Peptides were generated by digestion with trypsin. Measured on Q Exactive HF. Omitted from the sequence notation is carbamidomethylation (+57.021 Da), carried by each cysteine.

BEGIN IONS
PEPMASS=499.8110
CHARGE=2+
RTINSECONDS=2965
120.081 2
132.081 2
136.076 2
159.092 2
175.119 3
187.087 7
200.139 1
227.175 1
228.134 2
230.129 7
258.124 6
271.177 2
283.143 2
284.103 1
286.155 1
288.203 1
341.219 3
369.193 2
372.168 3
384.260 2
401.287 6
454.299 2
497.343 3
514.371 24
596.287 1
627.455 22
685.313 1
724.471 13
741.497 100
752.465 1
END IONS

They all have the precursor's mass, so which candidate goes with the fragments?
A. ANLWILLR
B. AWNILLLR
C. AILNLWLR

B.

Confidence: 0.99
Ion assignments: 175.119 [y1]; 288.203 [y2]; 401.287 [y3]; 514.371 [y4]; 627.455 [y5]; 741.497 [y6]; 258.124 [b2]; 372.168 [b3]; 271.177 [y2-NH3]; 384.260 [y3-NH3]; 497.343 [y4-NH3]; 724.471 [y6-NH3]; 230.129 [a2]; 200.139 [internal NI-CO]; 227.175 [internal IL]; 228.134 [internal NI]; 341.219 [internal NIL]; 159.092 [Imm-W]